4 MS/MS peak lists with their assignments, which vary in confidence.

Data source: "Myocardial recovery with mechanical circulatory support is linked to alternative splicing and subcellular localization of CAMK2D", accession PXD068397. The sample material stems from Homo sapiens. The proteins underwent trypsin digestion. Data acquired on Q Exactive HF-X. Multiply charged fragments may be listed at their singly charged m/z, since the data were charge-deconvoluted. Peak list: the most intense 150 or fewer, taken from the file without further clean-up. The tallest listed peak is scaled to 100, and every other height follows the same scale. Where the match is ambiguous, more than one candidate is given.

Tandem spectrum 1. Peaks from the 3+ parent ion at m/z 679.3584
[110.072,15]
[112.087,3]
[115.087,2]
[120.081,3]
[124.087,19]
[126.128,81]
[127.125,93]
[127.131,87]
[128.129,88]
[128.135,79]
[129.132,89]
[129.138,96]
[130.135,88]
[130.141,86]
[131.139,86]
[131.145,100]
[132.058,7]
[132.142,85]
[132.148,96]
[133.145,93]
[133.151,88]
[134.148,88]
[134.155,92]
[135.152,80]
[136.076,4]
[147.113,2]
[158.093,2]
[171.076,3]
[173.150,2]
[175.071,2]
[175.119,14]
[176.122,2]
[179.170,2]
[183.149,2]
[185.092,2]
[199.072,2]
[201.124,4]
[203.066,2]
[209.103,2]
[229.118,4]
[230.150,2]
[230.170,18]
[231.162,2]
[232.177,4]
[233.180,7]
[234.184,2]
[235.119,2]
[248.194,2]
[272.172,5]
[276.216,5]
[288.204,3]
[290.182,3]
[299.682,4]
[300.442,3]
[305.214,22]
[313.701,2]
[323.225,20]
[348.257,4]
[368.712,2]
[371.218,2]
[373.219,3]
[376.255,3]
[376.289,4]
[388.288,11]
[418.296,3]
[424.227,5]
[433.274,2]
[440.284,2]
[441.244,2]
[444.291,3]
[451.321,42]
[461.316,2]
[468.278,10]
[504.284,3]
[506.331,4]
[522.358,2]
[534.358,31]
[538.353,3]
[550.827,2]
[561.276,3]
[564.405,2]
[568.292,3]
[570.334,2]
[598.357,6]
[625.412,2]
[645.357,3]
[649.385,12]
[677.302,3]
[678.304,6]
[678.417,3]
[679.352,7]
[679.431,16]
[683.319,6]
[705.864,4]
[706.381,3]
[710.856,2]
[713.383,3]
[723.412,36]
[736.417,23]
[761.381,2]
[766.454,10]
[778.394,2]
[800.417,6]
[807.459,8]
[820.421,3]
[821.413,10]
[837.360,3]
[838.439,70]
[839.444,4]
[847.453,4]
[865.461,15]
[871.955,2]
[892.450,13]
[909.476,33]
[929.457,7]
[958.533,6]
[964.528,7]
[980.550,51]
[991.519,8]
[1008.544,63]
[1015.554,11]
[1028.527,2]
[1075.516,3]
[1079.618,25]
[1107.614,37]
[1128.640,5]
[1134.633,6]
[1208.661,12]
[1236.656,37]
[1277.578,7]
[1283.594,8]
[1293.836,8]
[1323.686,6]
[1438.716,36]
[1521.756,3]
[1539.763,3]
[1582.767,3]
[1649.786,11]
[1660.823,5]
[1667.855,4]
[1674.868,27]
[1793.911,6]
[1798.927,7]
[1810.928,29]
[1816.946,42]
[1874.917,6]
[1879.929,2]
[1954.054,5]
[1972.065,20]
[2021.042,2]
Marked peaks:
451.321,y1 +K[TMTpro]
598.357,y2 +M[Oxidation]
299.682,y2(2+)
713.383,y3 +D
800.417,y4 +S
929.457,y5 +Q[Deamidated]
1028.527,y6 +V
461.316,b1 +[TMTpro]-R
231.162,b1(2+)
723.412,b3 +FD
838.439,b4 +D
909.476,b5 +A
1008.544,b6 +V
1107.614,b7 +V
1236.656,b8 +Q[Deamidated]
1323.686,b9 +S
1438.716,b10 +D
534.358,y2-64
649.385,y3-64
736.417,y4-64
865.461,y5-64
964.528,y6-64
1134.633,y8-64
706.381,b3-17
820.421,b4-18
821.413,b4-17
892.450,b5-17
991.519,b6-17
710.856,b10-18(2+)
1521.756,b11-64
980.550,a6
1079.618,a7
1208.661,a8
112.087,immonium R-17
120.081,immonium F
305.214,intact tag
126.128,tag reporter
127.125,tag reporter
127.131,tag reporter
128.129,tag reporter
128.135,tag reporter
129.132,tag reporter
129.138,tag reporter
130.135,tag reporter
130.141,tag reporter
131.139,tag reporter
131.145,tag reporter
132.142,tag reporter
132.148,tag reporter
133.145,tag reporter
133.151,tag reporter
134.148,tag reporter
134.155,tag reporter
135.152,tag reporter
839.444,b4 iso1
Candidates:
  [TMTpro]-RFDDAVVQ[Deamidated]SDM[Oxidation]K[TMTpro] - 99%
Elemental formula: C75[13C]14H144N18[15N]4O29S
Share of listed intensity explained: 80%
Bonds covered: 10 of 11

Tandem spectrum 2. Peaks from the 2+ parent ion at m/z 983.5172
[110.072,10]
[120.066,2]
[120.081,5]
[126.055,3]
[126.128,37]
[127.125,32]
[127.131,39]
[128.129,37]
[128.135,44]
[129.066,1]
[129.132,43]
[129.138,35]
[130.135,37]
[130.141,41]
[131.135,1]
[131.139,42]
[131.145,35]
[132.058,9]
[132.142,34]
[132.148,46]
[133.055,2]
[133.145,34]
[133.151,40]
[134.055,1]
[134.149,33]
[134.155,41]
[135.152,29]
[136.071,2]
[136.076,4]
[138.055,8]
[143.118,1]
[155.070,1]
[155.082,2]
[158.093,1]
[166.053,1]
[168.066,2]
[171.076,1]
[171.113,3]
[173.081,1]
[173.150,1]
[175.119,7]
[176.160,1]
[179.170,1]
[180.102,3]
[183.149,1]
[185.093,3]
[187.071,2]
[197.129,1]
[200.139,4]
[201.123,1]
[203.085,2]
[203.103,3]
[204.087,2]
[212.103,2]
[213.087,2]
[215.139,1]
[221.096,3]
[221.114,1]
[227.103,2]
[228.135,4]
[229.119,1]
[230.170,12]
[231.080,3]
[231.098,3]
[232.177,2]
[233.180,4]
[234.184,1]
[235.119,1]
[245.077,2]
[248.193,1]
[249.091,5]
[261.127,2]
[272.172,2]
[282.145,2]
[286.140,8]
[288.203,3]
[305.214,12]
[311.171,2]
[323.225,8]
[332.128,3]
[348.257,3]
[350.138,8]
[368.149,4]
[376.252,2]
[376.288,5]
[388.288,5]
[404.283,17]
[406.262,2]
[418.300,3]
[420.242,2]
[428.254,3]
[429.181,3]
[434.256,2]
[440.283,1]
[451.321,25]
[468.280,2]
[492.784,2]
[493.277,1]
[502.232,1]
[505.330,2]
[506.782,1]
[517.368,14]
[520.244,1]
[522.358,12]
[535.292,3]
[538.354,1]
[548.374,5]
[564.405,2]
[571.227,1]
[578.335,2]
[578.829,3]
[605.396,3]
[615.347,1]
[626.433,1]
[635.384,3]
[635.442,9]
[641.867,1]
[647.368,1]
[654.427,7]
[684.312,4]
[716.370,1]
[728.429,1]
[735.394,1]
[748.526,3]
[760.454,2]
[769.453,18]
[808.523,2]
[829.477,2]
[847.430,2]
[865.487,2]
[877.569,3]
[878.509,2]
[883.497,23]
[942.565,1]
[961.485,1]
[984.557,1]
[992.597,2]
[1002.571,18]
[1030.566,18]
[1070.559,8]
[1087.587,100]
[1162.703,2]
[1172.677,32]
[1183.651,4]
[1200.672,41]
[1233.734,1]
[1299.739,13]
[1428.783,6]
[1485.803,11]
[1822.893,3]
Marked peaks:
120.066,y1 +T
221.114,y2 +T
368.149,y3 +M[Oxidation]
404.283,b1 +[TMTpro]-V
517.368,b2 +I
654.427,b3 +H
769.453,b4 +D
883.497,b5 +N
1030.566,b6 +F
1087.587,b7 +G
1200.672,b8 +I
1299.739,b9 +V
1428.783,b10 +E
1485.803,b11 +G
203.103,y2-18
350.138,y3-18
520.244,y5-18
865.487,b5-18
1070.559,b7-17
535.292,b7-18(2+)
1183.651,b8-17
641.867,b9-17(2+)
376.288,a1
626.433,a3
1002.571,a6
1172.677,a8
143.118,int GI-28
171.113,int GI
187.071,int EG
201.123,int VE-28
221.096,int M[Oxidation]T-28
229.119,int VE
231.080,int M[Oxidation]T-18
249.091,int M[Oxidation]T
261.127,int LM[Oxidation]
286.140,int VEG
110.072,immonium H
120.081,immonium F
305.214,intact tag
126.128,tag reporter
127.125,tag reporter
127.131,tag reporter
128.129,tag reporter
128.135,tag reporter
129.132,tag reporter
129.138,tag reporter
130.135,tag reporter
130.141,tag reporter
131.135,tag reporter
131.139,tag reporter
131.145,tag reporter
132.142,tag reporter
132.148,tag reporter
133.145,tag reporter
133.151,tag reporter
134.149,tag reporter
134.155,tag reporter
135.152,tag reporter
Candidates:
  [TMTpro]-VIHDNFGIVEGLM[Oxidation]TT - 99%
Elemental formula: C81[13C]7H141N19[15N]2O27S
Share of listed intensity explained: 81%
Bonds covered: 14 of 14

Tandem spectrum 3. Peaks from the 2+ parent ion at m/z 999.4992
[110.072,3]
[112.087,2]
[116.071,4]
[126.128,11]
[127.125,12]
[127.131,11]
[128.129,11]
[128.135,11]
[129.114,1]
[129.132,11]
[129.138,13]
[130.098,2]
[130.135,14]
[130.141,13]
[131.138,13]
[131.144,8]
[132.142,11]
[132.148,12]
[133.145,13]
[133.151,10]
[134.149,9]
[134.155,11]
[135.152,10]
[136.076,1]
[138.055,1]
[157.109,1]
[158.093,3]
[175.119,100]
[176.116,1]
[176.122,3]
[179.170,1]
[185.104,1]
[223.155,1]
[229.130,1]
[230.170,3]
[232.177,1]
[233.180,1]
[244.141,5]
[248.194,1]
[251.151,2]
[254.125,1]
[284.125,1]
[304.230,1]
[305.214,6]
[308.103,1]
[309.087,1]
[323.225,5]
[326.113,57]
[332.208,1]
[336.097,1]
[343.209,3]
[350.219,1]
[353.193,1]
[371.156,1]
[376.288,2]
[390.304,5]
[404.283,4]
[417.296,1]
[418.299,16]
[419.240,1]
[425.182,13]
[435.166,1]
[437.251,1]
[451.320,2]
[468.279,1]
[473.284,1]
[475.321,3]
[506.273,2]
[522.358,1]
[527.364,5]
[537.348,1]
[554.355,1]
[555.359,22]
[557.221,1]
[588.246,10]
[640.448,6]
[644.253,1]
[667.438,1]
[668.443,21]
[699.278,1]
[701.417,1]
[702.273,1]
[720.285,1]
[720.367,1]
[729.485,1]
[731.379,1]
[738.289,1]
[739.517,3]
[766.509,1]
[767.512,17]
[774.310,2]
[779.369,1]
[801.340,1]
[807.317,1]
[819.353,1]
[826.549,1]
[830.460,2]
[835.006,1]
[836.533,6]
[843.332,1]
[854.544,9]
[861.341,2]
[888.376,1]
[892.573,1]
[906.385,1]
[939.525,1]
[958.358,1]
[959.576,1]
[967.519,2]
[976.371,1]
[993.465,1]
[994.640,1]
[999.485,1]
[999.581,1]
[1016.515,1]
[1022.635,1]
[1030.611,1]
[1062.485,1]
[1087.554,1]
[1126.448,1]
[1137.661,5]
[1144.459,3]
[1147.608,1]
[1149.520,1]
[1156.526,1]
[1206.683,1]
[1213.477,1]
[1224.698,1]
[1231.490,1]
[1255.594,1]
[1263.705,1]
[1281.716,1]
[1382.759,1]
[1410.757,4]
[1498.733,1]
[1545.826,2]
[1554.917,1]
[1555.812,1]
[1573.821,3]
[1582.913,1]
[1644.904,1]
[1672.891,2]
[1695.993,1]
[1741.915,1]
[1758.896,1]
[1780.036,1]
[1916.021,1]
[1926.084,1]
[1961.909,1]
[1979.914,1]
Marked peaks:
175.119,y1 +R
326.113,y2 +C[+47.9847]
425.182,y3 +V
588.246,y4 +Y
774.310,y6 +GE
861.341,y7 +S
976.371,y8 +D
1144.459,y10 +PA
1231.490,y11 +S
418.299,b1 +[+304.2071]-L
555.359,b2 +H
668.443,b3 +L
767.512,b4 +V
854.544,b5 +S
1022.635,b7 +PA
1137.661,b8 +D
1224.698,b9 +S
1281.716,b10 +G
1410.757,b11 +E
1573.821,b12 +Y
1672.891,b13 +V
157.109,y1-18
158.093,y1-17
308.103,y2-18
309.087,y2-17
699.278,y5-18
843.332,y7-18
958.358,y8-18
1126.448,y10-18
1213.477,y11-18
537.348,b2-18
836.533,b5-18
1206.683,b9-18
1263.705,b10-18
1555.812,b12-18
390.304,a1
527.364,a2
640.448,a3
739.517,a4
826.549,a5
994.640,a7
1382.759,a11
1545.826,a12
1644.904,a13
223.155,int HL-28
251.151,int HL
284.125,int PAD
350.219,int HLV
371.156,int SPAD
437.251,int HLVS
557.221,int PADSGE
110.072,immonium H
112.087,immonium R-17
129.114,immonium R
136.076,immonium Y
305.214,intact tag
126.128,tag reporter
127.125,tag reporter
127.131,tag reporter
128.129,tag reporter
128.135,tag reporter
129.132,tag reporter
129.138,tag reporter
130.135,tag reporter
130.141,tag reporter
131.138,tag reporter
131.144,tag reporter
132.142,tag reporter
132.148,tag reporter
133.145,tag reporter
133.151,tag reporter
134.149,tag reporter
134.155,tag reporter
135.152,tag reporter
176.122,y1 iso1
Candidates:
  [+304.2071]-LHLVSPADSGEYVC[+47.9847]R - 40%

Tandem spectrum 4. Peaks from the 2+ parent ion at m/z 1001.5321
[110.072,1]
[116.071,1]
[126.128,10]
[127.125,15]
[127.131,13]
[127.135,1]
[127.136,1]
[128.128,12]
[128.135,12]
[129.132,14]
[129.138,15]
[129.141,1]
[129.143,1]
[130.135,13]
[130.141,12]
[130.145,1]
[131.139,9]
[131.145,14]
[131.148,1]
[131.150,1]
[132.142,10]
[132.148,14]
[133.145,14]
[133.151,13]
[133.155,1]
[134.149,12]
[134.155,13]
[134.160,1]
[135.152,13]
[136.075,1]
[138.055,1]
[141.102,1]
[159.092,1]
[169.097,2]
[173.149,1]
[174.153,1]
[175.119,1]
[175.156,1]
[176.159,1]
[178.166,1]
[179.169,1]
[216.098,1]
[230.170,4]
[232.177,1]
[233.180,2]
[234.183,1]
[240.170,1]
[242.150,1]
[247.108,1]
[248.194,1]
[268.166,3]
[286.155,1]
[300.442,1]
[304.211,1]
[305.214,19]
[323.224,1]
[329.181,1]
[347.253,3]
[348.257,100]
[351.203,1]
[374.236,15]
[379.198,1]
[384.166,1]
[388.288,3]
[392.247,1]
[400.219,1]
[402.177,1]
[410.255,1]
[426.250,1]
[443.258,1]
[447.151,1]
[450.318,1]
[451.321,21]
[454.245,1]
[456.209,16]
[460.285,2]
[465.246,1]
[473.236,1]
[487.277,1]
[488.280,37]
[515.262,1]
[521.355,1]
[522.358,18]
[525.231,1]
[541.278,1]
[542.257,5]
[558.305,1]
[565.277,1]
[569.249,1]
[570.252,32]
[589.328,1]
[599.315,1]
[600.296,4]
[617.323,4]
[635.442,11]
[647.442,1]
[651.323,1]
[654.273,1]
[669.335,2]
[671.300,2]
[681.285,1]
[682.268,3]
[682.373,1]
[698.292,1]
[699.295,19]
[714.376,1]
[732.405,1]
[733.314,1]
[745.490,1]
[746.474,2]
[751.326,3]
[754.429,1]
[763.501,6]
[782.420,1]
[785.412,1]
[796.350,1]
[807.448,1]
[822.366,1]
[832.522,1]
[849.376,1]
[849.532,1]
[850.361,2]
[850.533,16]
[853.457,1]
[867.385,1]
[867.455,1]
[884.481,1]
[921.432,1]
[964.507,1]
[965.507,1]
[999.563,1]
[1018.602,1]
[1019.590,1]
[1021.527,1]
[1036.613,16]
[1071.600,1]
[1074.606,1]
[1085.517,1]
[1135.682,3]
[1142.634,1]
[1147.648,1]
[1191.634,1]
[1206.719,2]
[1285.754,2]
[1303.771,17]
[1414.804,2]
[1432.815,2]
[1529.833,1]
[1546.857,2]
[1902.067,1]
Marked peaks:
451.321,y1 +K[+304.2071]
522.358,y2 +A
635.442,y3 +L
763.501,y4 +Q
850.533,y5 +S
1036.613,y6 +W
1135.682,y7 +V
1206.719,y8 +A
1303.771,y9 +P
1432.815,y10 +E
1546.857,y11 +N
456.209,b1 +[+304.2071]-C[+47.9847]
570.252,b2 +N
699.295,b3 +E
796.350,b4 +P
867.385,b5 +A
745.490,y4-18
746.474,y4-17
832.522,y5-18
1018.602,y6-18
1019.590,y6-17
1285.754,y9-18
1414.804,y10-18
1529.833,y11-17
681.285,b3-18
682.268,b3-17
849.376,b5-18
850.361,b5-17
542.257,a2
671.300,a3
141.102,int PA-28
169.097,int PA
216.098,int SQ
242.150,int QL
268.166,int PAV
286.155,int VW
329.181,int SQL
384.166,int WSQ-18
400.219,int SQLA
402.177,int WSQ
454.245,int PAVW
515.262,int WSQL
541.278,int PAVWS
669.335,int PAVWSQ
159.092,immonium W
305.214,intact tag
126.128,tag reporter
127.125,tag reporter
127.131,tag reporter
127.135,tag reporter
127.136,tag reporter
128.128,tag reporter
128.135,tag reporter
129.132,tag reporter
129.138,tag reporter
129.141,tag reporter
129.143,tag reporter
130.135,tag reporter
130.141,tag reporter
130.145,tag reporter
131.139,tag reporter
131.145,tag reporter
131.148,tag reporter
131.150,tag reporter
132.142,tag reporter
132.148,tag reporter
133.145,tag reporter
133.151,tag reporter
133.155,tag reporter
134.149,tag reporter
134.155,tag reporter
134.160,tag reporter
135.152,tag reporter
Candidates:
  [+304.2071]-C[+47.9847]NEPAVWSQLAK[+304.2071] - 40%